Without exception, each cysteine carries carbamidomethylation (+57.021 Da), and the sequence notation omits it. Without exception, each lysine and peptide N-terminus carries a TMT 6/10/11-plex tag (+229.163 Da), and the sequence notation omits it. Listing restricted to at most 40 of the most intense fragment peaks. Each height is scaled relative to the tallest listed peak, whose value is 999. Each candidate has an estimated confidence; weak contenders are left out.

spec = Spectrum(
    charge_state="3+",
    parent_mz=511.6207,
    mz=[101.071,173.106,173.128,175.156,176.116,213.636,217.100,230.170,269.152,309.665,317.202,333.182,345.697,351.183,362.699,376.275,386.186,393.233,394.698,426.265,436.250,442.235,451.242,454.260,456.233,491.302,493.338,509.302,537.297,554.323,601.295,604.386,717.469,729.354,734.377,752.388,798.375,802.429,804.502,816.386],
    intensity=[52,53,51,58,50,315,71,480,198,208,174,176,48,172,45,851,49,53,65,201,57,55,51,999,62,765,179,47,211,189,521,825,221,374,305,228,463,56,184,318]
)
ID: SHM(+15.99)QSIIDK
Chance of being right: 0.99
Elemental formula: C60[13C]8H115N15[15N]2O20S
Calculated monoisotopic mass: 1531.8434 Da
Precursor mass error: -2.0 ppm
Cleavages seen: 8 of 8
Observed mass: 1531.840 Da
Stretches of unproven order: none
What each peak is:
101.071 imm. Q
230.170 tag ion
317.202 b1
376.275 y1
426.265 a2
436.250 b2-H2O
454.260 b2
456.233 b6-H2O++
491.302 y2
537.297 b3-CH4SO
601.295 b3
604.386 y3
717.469 y4
729.354 b4
752.388 b5-CH4SO
798.375 b5-H2O
804.502 y5
816.386 b5

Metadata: The sample was taken from Mus musculus. Recorded for this sample: strain: C57BL/6J; genotype: wild type. Peptides were generated by digestion with trypsin. Which instrument? Orbitrap Fusion Lumos.